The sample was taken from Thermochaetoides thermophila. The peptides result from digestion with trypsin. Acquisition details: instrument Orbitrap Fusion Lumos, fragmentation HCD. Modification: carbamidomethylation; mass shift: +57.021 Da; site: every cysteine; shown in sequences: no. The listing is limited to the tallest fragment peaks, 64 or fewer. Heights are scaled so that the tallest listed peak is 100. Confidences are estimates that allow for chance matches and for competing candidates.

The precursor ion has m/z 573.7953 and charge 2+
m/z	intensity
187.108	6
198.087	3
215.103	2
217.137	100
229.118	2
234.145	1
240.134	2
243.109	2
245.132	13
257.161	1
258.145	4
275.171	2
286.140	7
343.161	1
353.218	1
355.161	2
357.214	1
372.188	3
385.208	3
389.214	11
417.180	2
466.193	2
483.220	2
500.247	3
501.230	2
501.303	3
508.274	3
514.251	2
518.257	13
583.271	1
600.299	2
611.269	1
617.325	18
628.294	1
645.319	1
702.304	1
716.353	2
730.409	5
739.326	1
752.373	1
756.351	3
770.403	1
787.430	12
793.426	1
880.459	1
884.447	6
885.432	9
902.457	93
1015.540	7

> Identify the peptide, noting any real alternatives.
MIN[Deamidated]GIVENQK
Posterior probability: 0.99

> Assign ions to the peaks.
217.137 a2; 902.457 y8; 617.325 y5; 245.132 b2; 518.257 y4; 787.430 y7; 389.214 y3; 885.432 y8-NH3; 1015.540 y9; 286.140 int. IN[Deamidated]G; 884.447 y8-H2O; 730.409 y6; 258.145 y2-NH3; 508.274 y9++; 372.188 y3-NH3; 500.247 y4-H2O; 385.208 int. N[Deamidated]GIV; 275.171 y2; 243.109 int. NQ; 600.299 y5-NH3; 417.180 b4; 501.230 y4-NH3; 229.118 int. IN[Deamidated]; 257.161 y2-H2O; 343.161 int. VEN; 770.403 y7-NH3